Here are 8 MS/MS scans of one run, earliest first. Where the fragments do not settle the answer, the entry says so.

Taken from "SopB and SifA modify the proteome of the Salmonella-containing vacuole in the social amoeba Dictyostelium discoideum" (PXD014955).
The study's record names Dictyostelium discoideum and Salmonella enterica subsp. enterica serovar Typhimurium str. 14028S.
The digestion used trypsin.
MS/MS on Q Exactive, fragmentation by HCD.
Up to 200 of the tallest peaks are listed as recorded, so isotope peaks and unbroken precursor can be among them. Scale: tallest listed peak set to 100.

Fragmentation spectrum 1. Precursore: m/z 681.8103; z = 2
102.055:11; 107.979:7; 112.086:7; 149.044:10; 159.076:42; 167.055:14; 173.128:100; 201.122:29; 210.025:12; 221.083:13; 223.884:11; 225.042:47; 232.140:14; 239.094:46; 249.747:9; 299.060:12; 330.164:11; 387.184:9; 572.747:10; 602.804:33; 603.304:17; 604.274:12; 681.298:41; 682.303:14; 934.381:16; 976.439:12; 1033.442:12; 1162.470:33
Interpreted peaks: 102.055: imm(E), 112.086: imm(R-NH3), 173.128: a2, 201.122: b2, 232.140: y2, 330.164: b3, 572.747: y10-H2O(2+), 604.274: y5, 934.381: y8, 1033.442: y9
Peptide: TVEVDNTD[Carbamidomethyl]AEGR (20%); alternatively TVEVDNTDAE[Carbamidomethyl]GR (15%)
The peaks do not settle the modification site.

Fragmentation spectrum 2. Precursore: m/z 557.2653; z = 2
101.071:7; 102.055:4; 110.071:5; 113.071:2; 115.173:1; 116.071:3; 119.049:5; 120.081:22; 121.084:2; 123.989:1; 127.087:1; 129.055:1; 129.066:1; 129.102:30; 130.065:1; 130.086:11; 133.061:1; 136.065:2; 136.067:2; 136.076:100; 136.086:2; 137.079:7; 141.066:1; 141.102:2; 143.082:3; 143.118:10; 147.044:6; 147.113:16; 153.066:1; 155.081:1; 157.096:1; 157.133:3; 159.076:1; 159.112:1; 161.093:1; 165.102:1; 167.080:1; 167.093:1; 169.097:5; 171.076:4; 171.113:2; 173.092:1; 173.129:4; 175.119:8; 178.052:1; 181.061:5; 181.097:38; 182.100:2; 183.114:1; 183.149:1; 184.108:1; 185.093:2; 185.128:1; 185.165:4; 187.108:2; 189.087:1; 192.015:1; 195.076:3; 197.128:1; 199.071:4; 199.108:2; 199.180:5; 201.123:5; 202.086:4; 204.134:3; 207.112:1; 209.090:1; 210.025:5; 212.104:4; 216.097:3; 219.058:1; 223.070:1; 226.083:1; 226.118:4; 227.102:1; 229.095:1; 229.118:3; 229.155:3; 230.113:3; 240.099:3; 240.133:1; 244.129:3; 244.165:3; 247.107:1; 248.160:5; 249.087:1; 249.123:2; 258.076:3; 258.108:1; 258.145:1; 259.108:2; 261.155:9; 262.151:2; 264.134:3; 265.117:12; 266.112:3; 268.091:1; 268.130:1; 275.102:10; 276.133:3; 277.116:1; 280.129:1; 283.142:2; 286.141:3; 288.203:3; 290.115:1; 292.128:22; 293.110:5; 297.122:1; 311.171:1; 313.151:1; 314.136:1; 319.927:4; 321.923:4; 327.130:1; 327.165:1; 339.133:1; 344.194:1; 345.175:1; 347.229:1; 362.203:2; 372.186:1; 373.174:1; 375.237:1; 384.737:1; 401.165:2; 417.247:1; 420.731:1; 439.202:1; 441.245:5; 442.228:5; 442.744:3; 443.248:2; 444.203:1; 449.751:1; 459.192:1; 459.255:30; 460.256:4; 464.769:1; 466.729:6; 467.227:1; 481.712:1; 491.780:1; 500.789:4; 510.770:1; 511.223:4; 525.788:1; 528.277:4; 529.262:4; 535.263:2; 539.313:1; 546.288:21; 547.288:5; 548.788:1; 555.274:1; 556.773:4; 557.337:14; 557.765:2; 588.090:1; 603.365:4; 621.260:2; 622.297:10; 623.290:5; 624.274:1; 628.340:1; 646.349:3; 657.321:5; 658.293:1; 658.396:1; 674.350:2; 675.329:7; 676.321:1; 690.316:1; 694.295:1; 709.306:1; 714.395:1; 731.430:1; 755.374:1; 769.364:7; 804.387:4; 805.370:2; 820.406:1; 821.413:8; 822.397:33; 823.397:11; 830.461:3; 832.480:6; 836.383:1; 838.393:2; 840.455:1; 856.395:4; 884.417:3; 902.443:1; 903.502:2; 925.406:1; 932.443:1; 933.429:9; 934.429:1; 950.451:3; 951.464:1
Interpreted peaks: 101.071: imm(Q), 120.081: imm(F), 121.084: imm(F) 13C, 129.102: y1-H2O, 130.086: y1-NH3, 136.076: imm(Y), 137.079: imm(Y) 13C, 147.113: y1, 157.096: int SP-CO, 167.080: int SP-H2O, 171.113: int PT-CO, 181.097: int PT-H2O, 182.100: int PT-H2O 13C, 185.093: int SP, 199.108: int PT, 216.097: int TN, 244.129: y2-NH3, 249.123: int FQ[Deamidated]-CO, 261.155: y2, 264.134: a2, 268.130: int SPT-H2O, 275.102: b2-NH3, 276.133: int QF, 277.116: int FQ[Deamidated], 286.141: int SPT, 292.128: b2, 313.151: int PTN, 314.136: int Q[Deamidated]SP, 344.194: y3-H2O, 345.175: y3-NH3, 362.203: y3, 441.245: y4-H2O, 442.228: y4-NH3, 459.255: y4, 460.256: y4 13C, 466.729: y8-H2O(2+), 467.227: y8-H2O(2+) 13C, 528.277: y5-H2O, 529.262: y5-NH3, 546.288: y5, 547.288: y5 13C, 657.321: y6-H2O, 675.329: y6, 804.387: y7-H2O, 805.370: y7-NH3, 822.397: y7, 823.397: y7 13C, 932.443: y8-H2O, 933.429: y8-NH3, 934.429: y8-NH3 13C, 950.451: y8
Peptide: YQFQ[Deamidated]SPTNK (99%)

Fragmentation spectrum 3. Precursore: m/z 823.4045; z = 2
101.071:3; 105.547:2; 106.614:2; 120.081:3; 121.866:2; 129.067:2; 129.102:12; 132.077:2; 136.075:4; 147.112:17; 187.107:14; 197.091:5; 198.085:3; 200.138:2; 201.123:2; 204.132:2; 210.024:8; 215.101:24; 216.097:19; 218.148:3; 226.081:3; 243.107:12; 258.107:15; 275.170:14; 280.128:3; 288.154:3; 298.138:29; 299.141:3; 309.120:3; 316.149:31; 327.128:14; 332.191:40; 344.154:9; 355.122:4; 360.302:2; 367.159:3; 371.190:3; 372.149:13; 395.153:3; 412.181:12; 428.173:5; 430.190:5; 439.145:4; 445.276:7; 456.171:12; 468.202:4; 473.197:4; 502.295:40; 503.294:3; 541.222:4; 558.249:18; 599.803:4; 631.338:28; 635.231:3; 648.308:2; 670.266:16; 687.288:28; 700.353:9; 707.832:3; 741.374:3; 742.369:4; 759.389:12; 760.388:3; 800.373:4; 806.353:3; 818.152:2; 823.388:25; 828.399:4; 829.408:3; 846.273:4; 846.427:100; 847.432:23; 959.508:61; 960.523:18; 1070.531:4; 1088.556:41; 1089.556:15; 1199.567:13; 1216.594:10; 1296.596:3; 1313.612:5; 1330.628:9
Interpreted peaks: 101.071: imm(Q), 129.067: int GA, 129.102: y1-H2O, 147.112: y1, 187.107: a2, 197.091: b2-H2O, 198.085: int TN-H2O, 200.138: y2-H2O, 201.123: y2-NH3, 215.101: b2, 216.097: int TN, 218.148: y2, 243.107: int NQ, 258.107: int QE, 275.170: y3, 288.154: a3, 298.138: b3-H2O, 299.141: b3-H2O 13C, 316.149: b3, 332.191: y4, 344.154: int TNQ, 371.190: int QEI, 372.149: int NQE, 412.181: b4-H2O, 430.190: b4, 445.276: y5, 473.197: int TNQE, 502.295: y6, 503.294: y6 13C, 541.222: b5-NH3, 558.249: b5, 599.803: y12-H2O(2+), 631.338: y7, 670.266: b6-NH3, 687.288: b6, 707.832: y14-NH3(2+), 742.369: y8-NH3, 759.389: y8, 760.388: y8 13C, 800.373: b7, 846.427: y9, 847.432: y9 13C, 959.508: y10, 1070.531: y11-H2O, 1088.556: y11, 1089.556: y11 13C, 1296.596: b12-H2O, 1313.612: y13-NH3
Peptide: [Formyl]-SVTNQEISQEGLGGAK (70%); alternatively S[Formyl]VTNQEISQEGLGGAK (15%)
The peaks do not settle the modification site.

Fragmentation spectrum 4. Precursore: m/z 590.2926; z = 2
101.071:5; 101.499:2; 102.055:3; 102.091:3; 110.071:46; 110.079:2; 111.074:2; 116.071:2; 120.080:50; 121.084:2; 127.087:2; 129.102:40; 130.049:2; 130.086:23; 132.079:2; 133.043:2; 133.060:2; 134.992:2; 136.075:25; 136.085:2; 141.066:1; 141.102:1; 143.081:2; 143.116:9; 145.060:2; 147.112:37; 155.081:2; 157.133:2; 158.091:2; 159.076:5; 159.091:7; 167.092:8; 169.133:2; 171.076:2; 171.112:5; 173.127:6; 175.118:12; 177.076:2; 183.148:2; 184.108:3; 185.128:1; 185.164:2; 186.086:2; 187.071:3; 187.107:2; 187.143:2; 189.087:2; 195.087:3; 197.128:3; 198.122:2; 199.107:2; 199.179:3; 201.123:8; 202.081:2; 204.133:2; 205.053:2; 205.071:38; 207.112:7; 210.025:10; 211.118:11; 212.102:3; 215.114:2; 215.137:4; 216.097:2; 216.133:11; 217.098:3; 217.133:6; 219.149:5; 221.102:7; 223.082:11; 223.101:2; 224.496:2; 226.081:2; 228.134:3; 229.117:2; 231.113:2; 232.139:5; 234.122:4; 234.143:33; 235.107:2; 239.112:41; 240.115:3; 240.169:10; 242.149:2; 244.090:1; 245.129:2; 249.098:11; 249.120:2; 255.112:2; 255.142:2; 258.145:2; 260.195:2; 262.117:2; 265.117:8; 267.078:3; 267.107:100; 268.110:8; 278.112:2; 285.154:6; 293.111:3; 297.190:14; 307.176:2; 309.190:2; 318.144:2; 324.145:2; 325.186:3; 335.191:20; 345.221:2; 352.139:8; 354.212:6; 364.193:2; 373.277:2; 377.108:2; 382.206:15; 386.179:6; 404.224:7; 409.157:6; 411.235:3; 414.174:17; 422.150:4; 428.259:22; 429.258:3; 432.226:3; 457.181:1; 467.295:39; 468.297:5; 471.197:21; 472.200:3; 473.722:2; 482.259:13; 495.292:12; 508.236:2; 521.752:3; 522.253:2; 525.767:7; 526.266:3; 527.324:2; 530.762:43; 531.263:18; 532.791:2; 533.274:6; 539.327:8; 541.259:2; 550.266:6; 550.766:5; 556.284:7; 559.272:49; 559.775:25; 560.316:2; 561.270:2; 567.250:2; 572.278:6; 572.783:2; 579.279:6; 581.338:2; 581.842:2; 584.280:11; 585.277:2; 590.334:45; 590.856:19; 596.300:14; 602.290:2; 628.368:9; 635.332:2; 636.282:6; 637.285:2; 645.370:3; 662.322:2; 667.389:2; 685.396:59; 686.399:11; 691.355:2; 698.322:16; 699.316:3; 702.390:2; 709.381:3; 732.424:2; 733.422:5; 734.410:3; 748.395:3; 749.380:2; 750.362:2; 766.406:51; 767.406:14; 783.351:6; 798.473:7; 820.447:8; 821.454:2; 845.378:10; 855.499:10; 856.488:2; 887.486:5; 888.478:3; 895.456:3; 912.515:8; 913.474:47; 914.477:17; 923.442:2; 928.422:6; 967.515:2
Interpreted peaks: 102.055: a1, 110.071: imm(H), 111.074: imm(H) 13C, 120.080: imm(F), 121.084: imm(F) 13C, 129.102: y1-H2O, 130.049: b1, 130.086: y1-NH3, 143.116: int GI-CO, 147.112: y1, 171.076: int TS-H2O, 171.112: int GI, 189.087: int TS, 216.133: y2-H2O, 228.134: int IN, 231.113: int FT-H2O, 234.122: int NF-CO, 234.143: y2, 239.112: a2, 240.115: a2 13C, 249.098: b2-H2O, 249.120: int FT, 262.117: int NF, 267.107: b2, 268.110: b2 13C, 285.154: int GIN, 335.191: y3, 386.179: a3, 414.174: b3, 471.197: b4, 472.200: b4 13C, 473.722: b8(2+), 482.259: y4, 508.236: b9-H2O(2+), 525.767: y9(2+), 526.266: y9(2+) 13C, 556.284: a5, 579.279: y5-NH3, 584.280: b5, 596.300: y5, 698.322: b6, 709.381: y6, 748.395: y7-H2O, 749.380: y7-NH3, 766.406: y7, 767.406: y7 13C, 895.456: y8-H2O, 913.474: y8, 914.477: y8 13C, 928.422: b8-H2O
Peptide: [Formyl]-THFGINFTSK (85%); alternatively T[Formyl]HFGINFTSK (5%)
The peaks do not settle the modification site.

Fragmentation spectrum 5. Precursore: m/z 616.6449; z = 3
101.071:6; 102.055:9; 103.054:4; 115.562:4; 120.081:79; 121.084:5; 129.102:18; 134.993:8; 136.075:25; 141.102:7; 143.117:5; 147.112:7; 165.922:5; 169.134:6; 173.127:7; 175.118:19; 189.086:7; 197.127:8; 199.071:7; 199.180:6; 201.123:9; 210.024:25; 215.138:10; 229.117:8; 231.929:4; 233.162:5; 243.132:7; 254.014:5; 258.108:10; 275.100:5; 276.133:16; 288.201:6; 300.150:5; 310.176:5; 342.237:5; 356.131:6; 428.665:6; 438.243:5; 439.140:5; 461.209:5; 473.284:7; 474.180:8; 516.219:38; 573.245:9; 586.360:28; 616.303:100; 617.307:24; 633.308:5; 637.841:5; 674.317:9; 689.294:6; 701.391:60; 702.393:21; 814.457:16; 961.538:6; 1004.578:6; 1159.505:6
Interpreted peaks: 101.071: imm(Q), 102.055: imm(E), 120.081: imm(F), 121.084: imm(F) 13C, 169.134: int VP-CO, 175.118: y1, 189.086: a2, 197.127: int VP, 199.071: b2-H2O, 201.123: int EV-CO, 229.117: int EV, 258.108: int EQ, 288.201: y2, 473.284: y4, 474.180: b4, 573.245: b5, 586.360: y5, 616.303: prec(3+), 637.841: y11(2+), 701.391: y6, 702.393: y6 13C, 814.457: y7, 961.538: y8
Peptide: SEQEVPSEFLDINAIR at M+1 (99%)

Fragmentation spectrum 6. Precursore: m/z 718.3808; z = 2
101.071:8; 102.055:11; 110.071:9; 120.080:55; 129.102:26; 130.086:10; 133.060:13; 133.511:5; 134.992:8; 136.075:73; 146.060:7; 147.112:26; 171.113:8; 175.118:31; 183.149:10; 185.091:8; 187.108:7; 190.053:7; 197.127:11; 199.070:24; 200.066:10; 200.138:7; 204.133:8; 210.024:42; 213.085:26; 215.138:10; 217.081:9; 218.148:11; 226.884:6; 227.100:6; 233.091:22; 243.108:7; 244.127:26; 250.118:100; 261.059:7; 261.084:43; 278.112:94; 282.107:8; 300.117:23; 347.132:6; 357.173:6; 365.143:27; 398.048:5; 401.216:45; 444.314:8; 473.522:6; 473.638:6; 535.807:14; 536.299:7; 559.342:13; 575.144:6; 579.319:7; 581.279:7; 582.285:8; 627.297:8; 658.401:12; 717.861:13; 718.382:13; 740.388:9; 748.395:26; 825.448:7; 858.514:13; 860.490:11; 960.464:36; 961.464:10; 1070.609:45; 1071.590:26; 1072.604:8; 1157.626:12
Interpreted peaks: 129.102: y1-H2O, 130.086: y1-NH3, 136.075: imm(Y), 147.112: y1, 185.091: int SP, 200.138: y2-H2O, 213.085: int PD, 218.148: y2, 250.118: a2, 261.084: b2-NH3, 278.112: b2, 282.107: int SPD-H2O, 300.117: int SPD, 347.132: b3-H2O, 365.143: b3, 444.314: y4, 535.807: y10(2+), 559.342: y5, 579.319: y11(2+), 627.297: int PDSLVD, 658.401: y6, 858.514: y8, 1070.609: y10, 1157.626: y11
Peptide: NYSPDSLVDLIAK at M+1 (99%)

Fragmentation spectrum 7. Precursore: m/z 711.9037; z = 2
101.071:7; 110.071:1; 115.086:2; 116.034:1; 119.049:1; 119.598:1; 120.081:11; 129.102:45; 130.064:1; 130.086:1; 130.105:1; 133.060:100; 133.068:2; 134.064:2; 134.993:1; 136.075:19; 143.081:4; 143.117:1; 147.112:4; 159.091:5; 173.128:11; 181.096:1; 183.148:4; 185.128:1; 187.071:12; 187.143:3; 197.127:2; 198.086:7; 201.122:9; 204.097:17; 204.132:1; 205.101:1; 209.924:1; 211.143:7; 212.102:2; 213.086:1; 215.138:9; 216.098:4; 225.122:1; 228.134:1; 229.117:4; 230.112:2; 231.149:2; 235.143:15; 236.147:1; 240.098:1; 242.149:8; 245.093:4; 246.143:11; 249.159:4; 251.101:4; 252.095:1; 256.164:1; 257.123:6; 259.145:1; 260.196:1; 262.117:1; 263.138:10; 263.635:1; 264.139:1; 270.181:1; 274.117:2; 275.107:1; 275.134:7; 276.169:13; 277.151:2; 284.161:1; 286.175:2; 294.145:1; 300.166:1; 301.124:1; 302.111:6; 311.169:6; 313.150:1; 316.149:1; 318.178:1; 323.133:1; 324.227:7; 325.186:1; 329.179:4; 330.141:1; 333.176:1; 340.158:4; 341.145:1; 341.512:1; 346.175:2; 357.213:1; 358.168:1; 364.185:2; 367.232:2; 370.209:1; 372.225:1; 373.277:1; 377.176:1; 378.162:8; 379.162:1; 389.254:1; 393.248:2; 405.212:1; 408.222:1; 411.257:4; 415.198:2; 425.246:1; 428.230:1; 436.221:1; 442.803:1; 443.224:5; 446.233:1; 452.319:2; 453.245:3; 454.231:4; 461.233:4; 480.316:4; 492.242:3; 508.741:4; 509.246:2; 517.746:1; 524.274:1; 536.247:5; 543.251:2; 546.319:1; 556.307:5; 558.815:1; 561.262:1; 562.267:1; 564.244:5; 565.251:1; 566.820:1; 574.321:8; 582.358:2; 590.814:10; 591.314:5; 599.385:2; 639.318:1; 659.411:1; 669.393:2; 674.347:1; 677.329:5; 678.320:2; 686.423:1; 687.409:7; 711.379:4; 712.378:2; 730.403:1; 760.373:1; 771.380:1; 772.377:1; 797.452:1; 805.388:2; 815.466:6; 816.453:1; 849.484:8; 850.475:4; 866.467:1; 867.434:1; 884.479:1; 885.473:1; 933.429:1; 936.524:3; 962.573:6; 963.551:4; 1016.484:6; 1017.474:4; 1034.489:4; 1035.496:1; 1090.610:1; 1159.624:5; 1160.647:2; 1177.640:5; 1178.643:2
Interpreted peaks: 101.071: imm(Q), 116.034: y1-NH3, 120.081: imm(F), 133.060: y1, 134.064: y1 13C, 136.075: imm(Y), 228.134: y2-H2O, 229.117: y2-NH3, 246.143: y2, 259.145: b2-NH3, 276.169: b2, 311.169: int IQS-H2O, 316.149: y3-NH3, 324.227: int PLL, 329.179: int IQS, 333.176: y3, 346.175: int LSY-H2O, 364.185: int LSY, 405.212: int YIQ, 411.257: int PLLS, 425.246: b7(2+), 443.224: y4-H2O, 452.319: int KPLL, 461.233: y4, 492.242: int SYIQ, 556.307: y5-H2O, 574.321: y5, 582.358: b5-NH3, 599.385: b5, 669.393: b6-NH3, 686.423: b6, 687.409: int PLLSYI, 849.484: b7, 962.573: b8
Peptide: FKPLLSYIQSLN (99%)

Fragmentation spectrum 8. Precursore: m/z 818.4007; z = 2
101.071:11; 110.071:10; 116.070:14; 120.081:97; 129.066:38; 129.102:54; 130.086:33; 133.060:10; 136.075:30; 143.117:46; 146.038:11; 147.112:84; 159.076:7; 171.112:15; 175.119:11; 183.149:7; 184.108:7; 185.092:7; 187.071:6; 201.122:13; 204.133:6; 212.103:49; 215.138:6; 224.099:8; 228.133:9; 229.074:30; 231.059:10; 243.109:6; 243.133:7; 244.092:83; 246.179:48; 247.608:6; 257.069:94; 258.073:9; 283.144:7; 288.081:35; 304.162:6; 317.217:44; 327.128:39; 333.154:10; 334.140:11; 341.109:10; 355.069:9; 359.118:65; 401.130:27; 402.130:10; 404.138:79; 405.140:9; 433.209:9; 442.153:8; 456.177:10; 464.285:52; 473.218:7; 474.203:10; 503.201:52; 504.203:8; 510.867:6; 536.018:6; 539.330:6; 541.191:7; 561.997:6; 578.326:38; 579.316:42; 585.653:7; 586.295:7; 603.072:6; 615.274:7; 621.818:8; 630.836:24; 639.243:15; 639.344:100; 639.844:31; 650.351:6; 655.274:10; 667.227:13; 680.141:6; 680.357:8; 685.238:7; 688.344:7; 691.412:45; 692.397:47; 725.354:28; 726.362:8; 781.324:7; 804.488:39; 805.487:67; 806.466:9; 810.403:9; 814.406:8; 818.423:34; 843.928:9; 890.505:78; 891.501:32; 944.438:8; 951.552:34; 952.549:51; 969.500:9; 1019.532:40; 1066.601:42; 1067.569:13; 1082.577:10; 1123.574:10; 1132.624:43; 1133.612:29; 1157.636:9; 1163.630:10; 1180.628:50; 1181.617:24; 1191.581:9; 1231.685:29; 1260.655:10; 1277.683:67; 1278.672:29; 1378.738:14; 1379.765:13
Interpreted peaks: 101.071: a2, 120.081: imm(F), 129.066: b2, 129.102: y1-H2O, 130.086: y1-NH3, 143.117: int AV-CO, 147.112: y1, 171.112: int AV, 184.108: int PN-CO, 212.103: int PN, 228.133: int IN, 231.059: int DD, 244.092: b3, 246.179: y2, 288.081: int GDD, 317.217: y3, 327.128: int DPN, 333.154: int NFA, 341.109: b4-H2O, 359.118: b4, 442.153: int DDPN, 456.177: b5, 464.285: y4, 578.326: y5, 630.836: y11-NH3(2+), 639.344: y11(2+), 639.844: y11(2+) 13C, 667.227: b7-H2O, 685.238: b7, 688.344: y12-NH3(2+), 691.412: y6, 804.488: y7, 951.552: y8, 1066.601: y9, 1180.628: y10, 1260.655: y11-NH3, 1277.683: y11
Peptide: AGDDPNN[Deamidated]FLINFAVK (50%); alternatively AGDDPNNFLIN[Deamidated]FAVK (40%)
The peaks do not settle the modification site.